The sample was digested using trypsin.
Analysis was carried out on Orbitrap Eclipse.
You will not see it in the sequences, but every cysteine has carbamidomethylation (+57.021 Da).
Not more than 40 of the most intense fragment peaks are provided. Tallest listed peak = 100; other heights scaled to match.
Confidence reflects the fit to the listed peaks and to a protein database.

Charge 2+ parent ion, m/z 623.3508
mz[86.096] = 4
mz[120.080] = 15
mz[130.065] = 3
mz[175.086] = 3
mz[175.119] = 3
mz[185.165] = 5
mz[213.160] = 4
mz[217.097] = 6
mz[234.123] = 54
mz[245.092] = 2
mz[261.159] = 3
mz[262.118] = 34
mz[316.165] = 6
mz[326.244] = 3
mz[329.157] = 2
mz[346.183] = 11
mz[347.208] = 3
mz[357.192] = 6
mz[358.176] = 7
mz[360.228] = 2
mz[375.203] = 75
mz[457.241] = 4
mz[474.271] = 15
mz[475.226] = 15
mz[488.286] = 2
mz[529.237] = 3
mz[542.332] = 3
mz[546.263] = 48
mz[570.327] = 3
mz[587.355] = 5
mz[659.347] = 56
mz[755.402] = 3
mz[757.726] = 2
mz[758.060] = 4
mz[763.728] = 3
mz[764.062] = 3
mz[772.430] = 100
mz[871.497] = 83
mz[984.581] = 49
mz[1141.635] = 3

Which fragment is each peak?
86.096 imm. L/I | 120.080 imm. F | 175.119 y1 | 185.165 internal-LV-CO | 213.160 internal-LV | 234.123 a2 | 245.092 b2-NH3 | 261.159 internal-FL | 262.118 b2 | 326.244 internal-LVL | 329.157 y3-NH3 | 346.183 y3 | 347.208 a3 | 357.192 b3-H2O | 358.176 b3-NH3 | 360.228 internal-FLV | 375.203 b3 | 457.241 b4-NH3 | 474.271 b4 | 475.226 y4 | 529.237 y5-NH3 | 546.263 y5 | 570.327 b5-NH3 | 587.355 b5 | 659.347 y6 | 755.402 y7-NH3 | 772.430 y7 | 871.497 y8 | 984.581 y9

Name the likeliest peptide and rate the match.
NFLVLLAENGR (0.99)

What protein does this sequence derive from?
ATP synthase subunit O, mitochondrial (KIW84_055786, A0A9D5AKD5, Pisum sativum), residues 134 to 144.

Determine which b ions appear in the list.
b2, b3, b4 and b5.

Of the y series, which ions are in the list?
y1, y3, y4, y5, y6, y7, y8 and y9.